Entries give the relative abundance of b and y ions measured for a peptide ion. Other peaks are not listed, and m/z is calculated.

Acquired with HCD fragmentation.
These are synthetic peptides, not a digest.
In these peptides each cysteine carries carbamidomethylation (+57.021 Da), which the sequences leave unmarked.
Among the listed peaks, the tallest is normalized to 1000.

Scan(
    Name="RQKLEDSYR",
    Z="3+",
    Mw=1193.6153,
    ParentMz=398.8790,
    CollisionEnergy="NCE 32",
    peakList=[(175.119,360,"y1"),(263.677,300,"b4++"),(285.167,490,"b2"),(338.182,200,"y2"),(385.711,100,"b6++"),(413.262,810,"b3"),(425.214,830,"y3"),(526.346,110,"b4"),(540.241,1000,"y4"),(669.284,950,"y5"),(782.368,160,"y6")]
)

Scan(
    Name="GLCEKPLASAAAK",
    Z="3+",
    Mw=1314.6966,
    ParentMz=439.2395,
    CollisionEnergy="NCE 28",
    peakList=[(147.113,70,"y1"),(171.113,140,"b2"),(218.150,70,"y2"),(224.132,20,"y5++"),(289.187,60,"y3"),(331.143,30,"b3"),(360.224,60,"y4"),(364.719,70,"y8++"),(428.766,80,"y9++"),(447.256,150,"y5"),(460.186,10,"b4"),(493.287,40,"y10++"),(518.293,160,"y6"),(573.303,1000,"y11++"),(631.377,40,"y7"),(728.430,390,"y8"),(798.418,20,"b7"),(856.525,50,"y9")]
)

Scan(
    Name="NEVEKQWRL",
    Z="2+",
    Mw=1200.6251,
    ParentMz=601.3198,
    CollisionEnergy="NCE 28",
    peakList=[(244.093,1000,"b2"),(288.203,111,"y2"),(343.161,444,"b3"),(472.204,111,"b4"),(474.282,333,"y3"),(479.777,778,"y7++"),(535.773,333,"b8++"),(544.298,333,"y8++"),(602.341,667,"y4"),(730.436,556,"y5"),(859.478,1000,"y6"),(958.547,667,"y7")]
)

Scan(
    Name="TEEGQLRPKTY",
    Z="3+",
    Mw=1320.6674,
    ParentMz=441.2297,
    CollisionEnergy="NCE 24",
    peakList=[(182.081,30,"y1"),(231.098,330,"b2"),(283.129,50,"y2"),(360.140,20,"b3"),(389.235,20,"y6++"),(453.264,10,"y7++"),(481.775,200,"y8++"),(508.277,30,"y4"),(520.280,20,"b9++"),(546.296,1000,"y9++"),(570.804,20,"b10++"),(610.817,260,"y10++")]
)

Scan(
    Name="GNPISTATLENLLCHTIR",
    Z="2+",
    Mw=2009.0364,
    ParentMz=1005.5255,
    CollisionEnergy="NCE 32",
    peakList=[(172.072,150,"b2"),(175.119,280,"y1"),(269.124,520,"b3"),(288.203,60,"y2"),(382.208,180,"b4"),(389.251,170,"y3"),(469.241,70,"b5"),(526.310,220,"y4"),(641.325,60,"b7"),(686.340,360,"y5"),(799.424,430,"y6"),(814.925,190,"y14++"),(912.508,90,"y7"),(919.993,640,"y16++"),(1026.551,440,"y8"),(1155.594,620,"y9"),(1268.678,410,"y10"),(1369.726,970,"y11"),(1440.763,650,"y12"),(1541.810,500,"y13"),(1628.842,1000,"y14"),(1741.927,160,"y15")]
)

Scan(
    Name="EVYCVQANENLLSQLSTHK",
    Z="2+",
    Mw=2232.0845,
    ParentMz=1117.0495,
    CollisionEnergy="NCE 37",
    peakList=[(147.113,90,"y1"),(229.118,1000,"b2"),(284.172,760,"y2"),(385.219,290,"y3"),(392.182,190,"b3"),(472.251,740,"y4"),(552.212,260,"b4"),(585.336,520,"y5"),(713.394,220,"y6"),(800.426,730,"y7"),(913.510,470,"y8"),(964.419,80,"b8"),(1026.594,130,"y9"),(1140.637,250,"y10"),(1383.723,320,"y12"),(1454.760,230,"y13"),(1582.818,90,"y14")]
)

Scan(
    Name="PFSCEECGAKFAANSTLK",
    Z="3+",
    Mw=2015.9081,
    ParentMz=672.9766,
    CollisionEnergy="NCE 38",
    peakList=[(147.113,1000,"y1"),(245.128,640,"b2"),(260.197,520,"y2"),(332.160,250,"b3"),(361.245,290,"y3"),(448.277,320,"y4"),(562.320,280,"y5"),(621.234,210,"b5"),(633.357,390,"y6"),(704.394,600,"y7"),(750.276,190,"b6"),(843.385,100,"y15++"),(851.462,800,"y8"),(886.901,230,"y16++"),(960.435,190,"y17++"),(979.557,280,"y9"),(1050.594,80,"y10"),(1107.616,330,"y11"),(1267.646,240,"y12")]
)

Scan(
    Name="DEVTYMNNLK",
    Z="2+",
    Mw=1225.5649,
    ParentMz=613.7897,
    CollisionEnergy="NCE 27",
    peakList=[(147.113,40,"y1"),(245.077,1000,"b2"),(260.197,20,"y2"),(344.145,180,"b3"),(374.240,30,"y3"),(391.697,20,"y6++"),(442.221,20,"y7++"),(445.193,110,"b4"),(488.283,110,"y4"),(491.755,40,"y8++"),(608.256,10,"b5"),(619.323,270,"y5"),(782.387,470,"y6"),(883.434,930,"y7"),(982.503,270,"y8")]
)

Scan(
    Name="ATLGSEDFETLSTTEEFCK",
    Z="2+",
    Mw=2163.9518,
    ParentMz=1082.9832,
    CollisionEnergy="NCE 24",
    peakList=[(147.113,90,"y1"),(307.143,270,"y2"),(343.198,90,"b4"),(430.230,80,"b5"),(454.212,330,"y3"),(559.272,70,"b6"),(583.254,210,"y4"),(674.299,200,"b7"),(712.297,190,"y5"),(813.345,250,"y6"),(821.368,50,"b8"),(914.392,460,"y7"),(940.399,150,"y16++"),(950.410,170,"b9"),(996.941,440,"y17++"),(1001.424,1000,"y8"),(1051.458,100,"b10"),(1114.509,420,"y9"),(1164.542,140,"b11"),(1215.556,850,"y10"),(1344.599,460,"y11"),(1491.667,290,"y12"),(1606.694,350,"y13"),(1735.737,110,"y14"),(1822.769,90,"y15"),(1879.790,150,"y16")]
)

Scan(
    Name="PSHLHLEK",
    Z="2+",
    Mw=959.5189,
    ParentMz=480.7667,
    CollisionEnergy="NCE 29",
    peakList=[(147.113,690,"y1"),(185.092,280,"b2"),(276.155,290,"y2"),(286.651,70,"b5++"),(322.151,230,"b3"),(343.193,150,"b6++"),(388.724,1000,"y6++"),(389.239,560,"y3"),(407.714,270,"b7++"),(432.240,850,"y7++"),(435.235,200,"b4"),(526.298,590,"y4"),(572.294,320,"b5"),(639.382,650,"y5"),(685.378,270,"b6"),(776.441,520,"y6"),(814.421,380,"b7"),(863.473,700,"y7")]
)

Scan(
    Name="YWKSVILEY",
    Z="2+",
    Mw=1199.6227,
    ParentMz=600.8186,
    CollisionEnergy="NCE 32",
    peakList=[(182.081,1000,"y1"),(311.124,60,"y2"),(350.150,181,"b2"),(424.208,60,"y3"),(478.245,48,"b3"),(565.277,72,"b4"),(664.345,133,"b5"),(777.429,482,"b6"),(851.487,205,"y7"),(890.513,349,"b7"),(1019.556,84,"b8")]
)

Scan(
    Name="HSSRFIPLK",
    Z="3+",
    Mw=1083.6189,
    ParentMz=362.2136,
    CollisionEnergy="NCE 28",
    peakList=[(147.113,290,"y1"),(225.098,30,"b2"),(234.619,70,"b4++"),(260.197,40,"y2"),(308.154,140,"b5++"),(357.250,80,"y3"),(364.696,1000,"b6++"),(413.222,410,"b7++"),(430.771,30,"y7++"),(469.764,100,"b8++"),(474.287,100,"y8++"),(615.300,30,"b5"),(728.384,310,"b6")]
)

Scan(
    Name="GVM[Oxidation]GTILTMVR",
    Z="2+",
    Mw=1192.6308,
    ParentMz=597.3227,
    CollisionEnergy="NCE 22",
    peakList=[(157.097,94,"b2"),(175.119,115,"y1"),(274.187,31,"y2"),(304.133,219,"b3"),(361.154,31,"b4"),(462.202,94,"b5"),(506.276,188,"y4"),(519.278,1000,"y9++"),(575.286,94,"b6"),(619.360,375,"y5"),(688.370,52,"b7"),(732.444,271,"y6"),(789.417,31,"b8"),(833.491,94,"y7"),(890.513,448,"y8"),(1019.526,21,"b10"),(1037.548,135,"y9")]
)

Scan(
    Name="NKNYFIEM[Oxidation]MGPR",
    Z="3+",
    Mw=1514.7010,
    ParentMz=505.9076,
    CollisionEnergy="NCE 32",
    peakList=[(175.119,519,"y1"),(243.145,192,"b2"),(272.172,269,"y2"),(304.138,58,"y5++"),(329.193,923,"y3"),(334.164,58,"b5++"),(357.188,115,"b3"),(455.227,38,"b7++"),(460.234,1000,"y4"),(520.251,539,"b4"),(607.269,615,"y5"),(667.320,769,"b5"),(736.312,846,"y6"),(780.404,154,"b6"),(849.396,250,"y7"),(909.446,77,"b7"),(996.464,19,"y8"),(1056.482,19,"b8")]
)